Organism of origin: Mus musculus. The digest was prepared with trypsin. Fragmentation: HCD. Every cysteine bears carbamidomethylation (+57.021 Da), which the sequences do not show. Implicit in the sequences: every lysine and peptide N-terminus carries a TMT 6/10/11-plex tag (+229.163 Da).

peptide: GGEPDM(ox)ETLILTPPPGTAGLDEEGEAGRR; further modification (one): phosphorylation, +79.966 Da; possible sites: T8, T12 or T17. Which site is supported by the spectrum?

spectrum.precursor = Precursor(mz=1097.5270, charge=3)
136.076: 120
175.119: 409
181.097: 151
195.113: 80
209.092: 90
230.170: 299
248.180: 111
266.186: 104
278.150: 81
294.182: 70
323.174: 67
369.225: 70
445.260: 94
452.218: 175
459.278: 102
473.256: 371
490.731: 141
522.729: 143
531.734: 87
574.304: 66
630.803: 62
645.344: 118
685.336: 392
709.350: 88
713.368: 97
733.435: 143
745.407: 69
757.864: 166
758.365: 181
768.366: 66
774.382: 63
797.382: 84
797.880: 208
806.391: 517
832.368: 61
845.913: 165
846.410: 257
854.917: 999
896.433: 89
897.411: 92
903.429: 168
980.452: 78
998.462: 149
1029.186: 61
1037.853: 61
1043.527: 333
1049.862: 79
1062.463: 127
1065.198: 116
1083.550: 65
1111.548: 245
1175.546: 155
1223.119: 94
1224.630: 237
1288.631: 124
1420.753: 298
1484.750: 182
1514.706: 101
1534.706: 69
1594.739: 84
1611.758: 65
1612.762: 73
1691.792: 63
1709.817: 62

b8 at 1062.463, b9 at 1175.546 and b10 at 1288.631 can be explained by T12 but not by T8. Putting the modification on T12 matches y15++ at 757.864, y16++ at 806.391 and y17++ at 854.917; putting it on T17 does not. Result: site T12, GGEPDM(ox)ETLILT(ph)PPPGTAGLDEEGEAGRR.

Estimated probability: 99%
What each peak is: y1 at 175.12 | int PP at 195.11 | whole tag at 230.17 | y6++ at 323.17 | a3 at 445.26 | y8++ at 452.22 | y4 at 459.28 | b3 at 473.26 | y6 at 645.34 | b5 at 685.34 | y15++ at 757.86 | y15++ iso1 at 758.37 | y7 at 774.38 | y16-H2O++ at 797.38 | y16-NH3++ at 797.88 | y16++ at 806.39 | b6 at 832.37 | y17-H2O++ at 845.91 | y17-NH3++ at 846.41 | y17++ at 854.92 | y18-H3PO4++ at 896.43 | b7-CH4SO at 897.41 | y8 at 903.43 | b8-CH4SO at 998.46 | b8 at 1062.46 | b9-CH4SO at 1111.55 | b9 at 1175.55 | b10-CH4SO at 1224.63 | b10 at 1288.63 | b12-H3PO4 at 1484.75 | y16-NH3 at 1594.74 | y17-NH3 at 1691.79